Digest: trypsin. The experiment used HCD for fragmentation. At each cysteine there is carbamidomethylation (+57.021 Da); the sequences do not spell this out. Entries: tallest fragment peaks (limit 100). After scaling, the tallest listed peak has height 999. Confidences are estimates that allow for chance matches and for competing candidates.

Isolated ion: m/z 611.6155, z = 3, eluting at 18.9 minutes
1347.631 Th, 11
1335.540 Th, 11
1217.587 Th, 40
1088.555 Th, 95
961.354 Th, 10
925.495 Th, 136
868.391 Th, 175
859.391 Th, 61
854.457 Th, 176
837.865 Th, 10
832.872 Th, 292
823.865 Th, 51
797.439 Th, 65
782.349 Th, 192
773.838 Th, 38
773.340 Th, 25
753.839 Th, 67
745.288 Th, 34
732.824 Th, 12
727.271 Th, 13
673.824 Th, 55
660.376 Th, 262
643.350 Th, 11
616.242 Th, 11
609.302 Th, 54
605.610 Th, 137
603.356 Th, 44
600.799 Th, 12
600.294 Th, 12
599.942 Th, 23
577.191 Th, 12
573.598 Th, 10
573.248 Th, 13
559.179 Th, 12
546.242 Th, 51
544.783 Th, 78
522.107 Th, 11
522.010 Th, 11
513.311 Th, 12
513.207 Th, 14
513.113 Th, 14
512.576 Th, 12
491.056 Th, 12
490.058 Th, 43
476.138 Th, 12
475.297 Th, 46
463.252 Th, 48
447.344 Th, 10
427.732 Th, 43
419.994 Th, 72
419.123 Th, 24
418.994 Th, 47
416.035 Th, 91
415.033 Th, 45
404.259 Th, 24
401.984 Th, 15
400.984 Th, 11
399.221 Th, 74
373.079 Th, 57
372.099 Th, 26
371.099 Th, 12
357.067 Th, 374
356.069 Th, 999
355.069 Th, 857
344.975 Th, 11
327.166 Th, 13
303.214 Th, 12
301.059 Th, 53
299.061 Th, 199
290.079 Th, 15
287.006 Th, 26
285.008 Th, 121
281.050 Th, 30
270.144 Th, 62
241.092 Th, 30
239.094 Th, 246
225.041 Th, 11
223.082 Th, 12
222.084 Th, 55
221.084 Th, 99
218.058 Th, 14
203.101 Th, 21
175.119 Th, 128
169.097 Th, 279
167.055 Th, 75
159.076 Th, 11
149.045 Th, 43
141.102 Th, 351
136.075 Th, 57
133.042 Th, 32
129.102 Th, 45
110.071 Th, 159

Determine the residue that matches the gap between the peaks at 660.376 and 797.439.
Gap: 137.063 | Match: histidine (H) | Residue mass: 137.059

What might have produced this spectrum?
* PATGCEEYAGHGQATKR - very high, 99%

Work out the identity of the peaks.
141.102	a2
832.872	y15 2+
169.097	b2
660.376	y6
782.349	y14 2+
854.457	y8
868.391	y16 2+
110.071	H immonium
605.610	precursor-H2O 3+
925.495	y9
175.119	y1
1088.555	y10
544.783	y10 2+
399.221	y7 2+
753.839	y13 2+
797.439	y7
270.144	b3
859.391	y16-H2O 2+
136.075	Y immonium
673.824	y12 2+
609.302	y11 2+
823.865	y15-H2O 2+
463.252	y9 2+
475.297	y4
603.356	y5
427.732	y8 2+
773.838	y14-NH3 2+
133.042	C(cam) immonium
773.340	y14-H2O 2+
404.259	y3
419.123	int(CEE)
290.079	int(CE)
218.058	int(GC)
327.166	b4
727.271	b7-H2O
303.214	y2
600.799	y11-H2O 2+ iso1
600.294	y11-H2O 2+
643.350	y6-NH3
616.242	b6
159.076	int(TG)

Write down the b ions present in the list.
b2, b3, b4 and b6.

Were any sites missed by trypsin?
Yes; the enzyme missed 1, after K16.